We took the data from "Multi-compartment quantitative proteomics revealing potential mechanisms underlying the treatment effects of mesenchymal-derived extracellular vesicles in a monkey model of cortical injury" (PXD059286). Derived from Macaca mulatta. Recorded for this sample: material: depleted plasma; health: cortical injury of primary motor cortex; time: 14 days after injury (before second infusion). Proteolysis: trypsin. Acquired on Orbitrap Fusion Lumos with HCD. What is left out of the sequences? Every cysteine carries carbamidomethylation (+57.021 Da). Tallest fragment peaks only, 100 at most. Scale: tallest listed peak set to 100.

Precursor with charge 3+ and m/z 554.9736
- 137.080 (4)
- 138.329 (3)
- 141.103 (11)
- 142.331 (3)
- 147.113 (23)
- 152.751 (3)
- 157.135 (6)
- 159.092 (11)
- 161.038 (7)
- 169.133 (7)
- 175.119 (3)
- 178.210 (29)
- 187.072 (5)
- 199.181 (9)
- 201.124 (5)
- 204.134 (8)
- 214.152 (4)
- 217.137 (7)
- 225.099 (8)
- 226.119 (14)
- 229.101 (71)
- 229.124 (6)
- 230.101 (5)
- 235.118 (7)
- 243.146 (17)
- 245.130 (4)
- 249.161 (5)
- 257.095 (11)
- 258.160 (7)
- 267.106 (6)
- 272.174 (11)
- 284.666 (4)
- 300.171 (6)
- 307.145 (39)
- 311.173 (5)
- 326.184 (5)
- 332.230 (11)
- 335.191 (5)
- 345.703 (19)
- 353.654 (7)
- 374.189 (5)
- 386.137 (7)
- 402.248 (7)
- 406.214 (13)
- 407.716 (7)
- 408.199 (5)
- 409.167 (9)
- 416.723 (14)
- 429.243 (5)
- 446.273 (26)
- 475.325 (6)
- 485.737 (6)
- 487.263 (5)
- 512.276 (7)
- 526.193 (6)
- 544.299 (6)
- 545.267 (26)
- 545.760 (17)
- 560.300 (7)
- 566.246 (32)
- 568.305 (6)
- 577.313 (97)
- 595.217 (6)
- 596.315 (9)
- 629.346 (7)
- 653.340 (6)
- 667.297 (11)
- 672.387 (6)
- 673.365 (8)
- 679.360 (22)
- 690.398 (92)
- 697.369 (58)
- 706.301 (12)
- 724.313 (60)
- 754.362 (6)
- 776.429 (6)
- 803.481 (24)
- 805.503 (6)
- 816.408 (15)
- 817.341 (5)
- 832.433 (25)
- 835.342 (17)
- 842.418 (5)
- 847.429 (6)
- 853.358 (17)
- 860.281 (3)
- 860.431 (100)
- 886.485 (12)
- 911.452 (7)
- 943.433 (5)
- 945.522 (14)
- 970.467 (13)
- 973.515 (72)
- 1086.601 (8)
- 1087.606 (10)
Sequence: IRYYTYLIMNKGK (prob. 0.99)
Molecular formula: C78H123N19O19S | Monoisotopic mass: 1661.8963 Da | Precursor mass error: +1.6 ppm | Matched intensity: 48% | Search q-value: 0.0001 | Measured neutral mass: 1661.899 Da
What each peak is: 147.113 (y1), 204.134 (y2), 332.230 (y3), 446.273 (y4), 577.313 (y5), 690.398 (y6), 345.703 (y6^2), 803.481 (y7), 402.248 (y7^2), 596.315 (b4), 697.369 (b5), 860.431 (b6), 973.515 (b7), 487.263 (b7^2), 1086.601 (b8), 429.243 (y4-NH3), 673.365 (y6-NH3), 679.360 (b5-H2O), 842.418 (b6-H2O), 832.433 (a6), 945.522 (a7), 217.137 (int. IM-CO), 243.146 (int. NK), 245.130 (int. IM), 374.189 (int. MNK), 1087.606 (b8 M+1)